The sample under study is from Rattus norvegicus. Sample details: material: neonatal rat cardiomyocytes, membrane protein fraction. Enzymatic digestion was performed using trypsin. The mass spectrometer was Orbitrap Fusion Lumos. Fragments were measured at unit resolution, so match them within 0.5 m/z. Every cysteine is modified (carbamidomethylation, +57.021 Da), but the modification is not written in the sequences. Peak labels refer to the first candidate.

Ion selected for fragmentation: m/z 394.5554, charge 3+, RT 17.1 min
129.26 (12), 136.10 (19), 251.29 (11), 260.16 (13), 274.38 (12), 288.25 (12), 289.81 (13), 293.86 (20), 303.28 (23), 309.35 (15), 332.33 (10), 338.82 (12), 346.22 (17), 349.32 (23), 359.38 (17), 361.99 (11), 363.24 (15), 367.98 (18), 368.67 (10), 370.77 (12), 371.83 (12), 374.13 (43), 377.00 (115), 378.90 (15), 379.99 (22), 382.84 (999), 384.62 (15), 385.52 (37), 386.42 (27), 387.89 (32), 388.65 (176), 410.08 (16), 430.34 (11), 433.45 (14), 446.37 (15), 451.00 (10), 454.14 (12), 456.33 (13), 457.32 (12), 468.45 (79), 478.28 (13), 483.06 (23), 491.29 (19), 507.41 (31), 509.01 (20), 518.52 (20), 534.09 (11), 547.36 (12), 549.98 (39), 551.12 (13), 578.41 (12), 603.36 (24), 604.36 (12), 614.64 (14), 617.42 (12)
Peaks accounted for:
303.28	y3 +VGK
293.86	b6-H2O^2
387.89	b8-H2O^2
388.65	p-H2O^3
Top candidate: KLGFTGSTSVGK - confident, 99%
Modifications: none
Molecular formula: C52H88N14O17
Matched intensity: 11%
Bonds covered: 1 of 11
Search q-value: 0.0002
Residues the ladder does not order: K1-S9, V10-K12